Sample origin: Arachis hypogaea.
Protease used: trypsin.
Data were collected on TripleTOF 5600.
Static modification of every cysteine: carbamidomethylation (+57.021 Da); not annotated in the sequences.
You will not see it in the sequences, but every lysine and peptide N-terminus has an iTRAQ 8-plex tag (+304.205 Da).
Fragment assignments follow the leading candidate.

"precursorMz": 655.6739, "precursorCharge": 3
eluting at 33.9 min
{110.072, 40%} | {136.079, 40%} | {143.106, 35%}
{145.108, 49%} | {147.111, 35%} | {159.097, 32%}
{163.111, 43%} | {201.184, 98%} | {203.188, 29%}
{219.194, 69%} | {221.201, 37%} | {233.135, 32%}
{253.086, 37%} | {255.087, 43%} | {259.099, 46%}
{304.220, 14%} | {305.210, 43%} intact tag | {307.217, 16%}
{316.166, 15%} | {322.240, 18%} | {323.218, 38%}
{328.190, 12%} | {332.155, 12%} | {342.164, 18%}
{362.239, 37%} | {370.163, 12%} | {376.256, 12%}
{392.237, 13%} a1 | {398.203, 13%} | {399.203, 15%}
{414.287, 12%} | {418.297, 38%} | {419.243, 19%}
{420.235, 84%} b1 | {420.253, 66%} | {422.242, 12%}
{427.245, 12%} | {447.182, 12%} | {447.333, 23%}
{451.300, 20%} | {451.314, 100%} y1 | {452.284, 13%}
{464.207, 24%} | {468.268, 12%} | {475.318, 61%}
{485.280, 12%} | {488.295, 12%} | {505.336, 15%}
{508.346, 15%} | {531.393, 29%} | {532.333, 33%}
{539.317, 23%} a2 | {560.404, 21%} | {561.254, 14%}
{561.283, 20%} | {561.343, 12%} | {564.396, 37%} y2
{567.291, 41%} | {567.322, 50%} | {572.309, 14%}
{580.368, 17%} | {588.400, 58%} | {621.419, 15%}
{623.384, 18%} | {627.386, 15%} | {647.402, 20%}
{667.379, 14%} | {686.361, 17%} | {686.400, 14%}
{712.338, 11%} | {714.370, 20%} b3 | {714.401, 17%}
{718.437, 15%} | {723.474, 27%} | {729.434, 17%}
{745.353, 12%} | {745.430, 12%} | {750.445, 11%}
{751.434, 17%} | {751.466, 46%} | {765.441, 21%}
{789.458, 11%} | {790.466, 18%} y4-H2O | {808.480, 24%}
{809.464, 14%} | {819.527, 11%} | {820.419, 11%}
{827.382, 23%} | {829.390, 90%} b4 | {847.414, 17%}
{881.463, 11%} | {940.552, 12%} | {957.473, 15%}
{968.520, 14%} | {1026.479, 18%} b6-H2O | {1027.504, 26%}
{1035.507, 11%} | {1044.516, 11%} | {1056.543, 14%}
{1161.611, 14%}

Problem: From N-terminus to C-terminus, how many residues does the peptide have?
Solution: Length: 11 residues.

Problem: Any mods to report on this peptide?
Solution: The answer is no.

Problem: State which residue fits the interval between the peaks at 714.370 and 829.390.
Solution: Between the peaks lies a gap of 115.020, matching aspartate (D), for which the residue mass is 115.027.

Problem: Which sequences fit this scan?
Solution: DFFDQSLDEIK [0.99]

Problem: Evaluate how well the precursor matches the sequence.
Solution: The calculated m/z comes out at 655.6857, for an error of -18.0 ppm.

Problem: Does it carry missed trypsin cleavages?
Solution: No site was missed.